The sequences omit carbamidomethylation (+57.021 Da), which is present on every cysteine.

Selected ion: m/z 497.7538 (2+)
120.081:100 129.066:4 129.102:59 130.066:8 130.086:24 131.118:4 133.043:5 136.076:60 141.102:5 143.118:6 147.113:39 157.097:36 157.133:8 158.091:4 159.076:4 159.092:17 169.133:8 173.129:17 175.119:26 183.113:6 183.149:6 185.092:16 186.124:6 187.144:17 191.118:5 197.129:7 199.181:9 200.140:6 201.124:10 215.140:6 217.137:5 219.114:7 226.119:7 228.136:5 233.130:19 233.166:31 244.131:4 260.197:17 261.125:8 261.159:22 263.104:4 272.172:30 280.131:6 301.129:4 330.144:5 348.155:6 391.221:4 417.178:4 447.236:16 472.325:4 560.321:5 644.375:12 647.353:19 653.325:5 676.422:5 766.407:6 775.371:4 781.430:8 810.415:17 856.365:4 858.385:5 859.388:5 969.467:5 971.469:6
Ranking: {"SPYSIWNK": "almost certain, 99%"}
Share of listed intensity explained: 42% | Cleavages seen: 6 of 7 | Measured neutral mass: 993.493 Da
What each peak is:
120.081 100 unassigned
129.066 4 unassigned
129.102 59 y1-H2O+
130.066 8 unassigned
130.086 24 y1-NH3+
131.118 4 unassigned
133.043 5 unassigned
136.076 60 immonium Y
141.102 5 unassigned
143.118 6 unassigned
147.113 39 y1+
157.097 36 a2+
157.133 8 unassigned
158.091 4 unassigned
159.076 4 unassigned
159.092 17 immonium W
169.133 8 unassigned
173.129 17 unassigned
175.119 26 unassigned
183.113 6 unassigned
183.149 6 unassigned
185.092 16 b2+
186.124 6 unassigned
187.144 17 unassigned
191.118 5 unassigned
197.129 7 unassigned
199.181 9 unassigned
200.140 6 unassigned
201.124 10 unassigned
215.140 6 unassigned
217.137 5 unassigned
219.114 7 unassigned
226.119 7 unassigned
228.136 5 unassigned
233.130 19 unassigned
233.166 31 unassigned
244.131 4 y2-NH3+
260.197 17 unassigned
261.125 8 unassigned
261.159 22 y2+
263.104 4 unassigned
272.172 30 unassigned
280.131 6 unassigned
301.129 4 unassigned
330.144 5 b3-H2O+
348.155 6 b3+
391.221 4 unassigned
417.178 4 b4-H2O+
447.236 16 y3+
472.325 4 unassigned
560.321 5 y4+
644.375 12 unassigned
647.353 19 y5+
653.325 5 unassigned
676.422 5 unassigned
766.407 6 unassigned
775.371 4 unassigned
781.430 8 unassigned
810.415 17 y6+
856.365 4 unassigned
858.385 5 unassigned
859.388 5 unassigned
969.467 5 unassigned
971.469 6 unassigned

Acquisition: Proteins were subjected to digestion with trypsin. Mass spectrometer: Q Exactive HF. Fragmentation method: HCD.